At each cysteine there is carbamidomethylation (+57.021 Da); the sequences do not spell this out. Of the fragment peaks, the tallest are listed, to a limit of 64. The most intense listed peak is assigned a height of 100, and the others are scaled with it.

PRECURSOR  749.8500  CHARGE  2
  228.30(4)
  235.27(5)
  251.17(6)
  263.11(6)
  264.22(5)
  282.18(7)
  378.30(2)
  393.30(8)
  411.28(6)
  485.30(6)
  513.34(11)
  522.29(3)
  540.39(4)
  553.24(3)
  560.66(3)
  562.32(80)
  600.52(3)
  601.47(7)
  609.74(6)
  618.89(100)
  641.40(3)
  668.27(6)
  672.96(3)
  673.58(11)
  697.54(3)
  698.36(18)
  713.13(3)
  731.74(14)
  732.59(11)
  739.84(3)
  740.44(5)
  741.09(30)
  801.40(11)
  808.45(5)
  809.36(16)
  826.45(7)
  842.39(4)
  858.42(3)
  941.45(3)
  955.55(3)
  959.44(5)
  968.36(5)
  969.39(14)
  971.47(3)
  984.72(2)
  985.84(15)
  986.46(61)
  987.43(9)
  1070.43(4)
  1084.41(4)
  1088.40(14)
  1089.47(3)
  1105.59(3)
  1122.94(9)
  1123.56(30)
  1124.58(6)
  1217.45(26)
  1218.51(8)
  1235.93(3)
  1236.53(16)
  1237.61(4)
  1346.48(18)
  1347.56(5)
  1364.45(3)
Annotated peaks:
ion	m/z
y_2 +EK[+6.0201]	282.18
y_3 +E	411.28
y_4 +E	540.39
y_5 +T	641.40
y_6 +G	698.36
y_7 +Q	826.45
y_8 +C	986.46
y_9 +H	1123.56
y_9^2	562.32
y_10 +L	1236.53
y_10^2	618.89
b_2 +YV	263.11
b_4 +LH	513.34
b_6 +CQ	801.40
b_7 +G	858.42
b_8 +T	959.44
b_9 +E	1088.40
b_10 +E	1217.45
b_11 +E	1346.48
y_3-H2O	393.30
y_4-H2O	522.29
y_7-H2O	808.45
y_7-NH3	809.36
y_8-H2O	968.36
y_8-NH3	969.39
y_9-H2O	1105.59
b_8-H2O	941.45
b_9-H2O	1070.43
a_2	235.27
a_4	485.30
parent-H2O^2	741.09
y_8 iso1	987.43
b_9 iso1	1089.47
y_9 iso1	1124.58
b_10 iso1	1218.51
y_10 iso1	1237.61
b_11 iso1	1347.56
Proposed sequence: YVLHCQGTEEEK[+6.0201] - 0.99
Mods: a heavy SILAC label on K12
Chemical formula: C57[13C]6H97N17O23S
Theoretical neutral mass: 1497.6865 Da
Mass error: -0.7 ppm
Explained intensity: 80%
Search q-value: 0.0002
From protein: Eukaryotic peptide chain release factor subunit 1 (Etf1, Q8BWY3)
Species: Mus musculus

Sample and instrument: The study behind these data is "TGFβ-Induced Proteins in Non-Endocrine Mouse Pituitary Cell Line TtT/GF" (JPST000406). The biological source of the sample is Mus musculus. Conditions of this sample: strain: TtT/GF; material: cultured cells; silac mix: vehicle (light) and SB431542 TGFβ receptor I inhibitor (heavy); fraction: fraction 5. Proteins were subjected to digestion with trypsin. Spectrometer: LTQ Orbitrap. The fragment scans are low resolution (about ±0.5 m/z).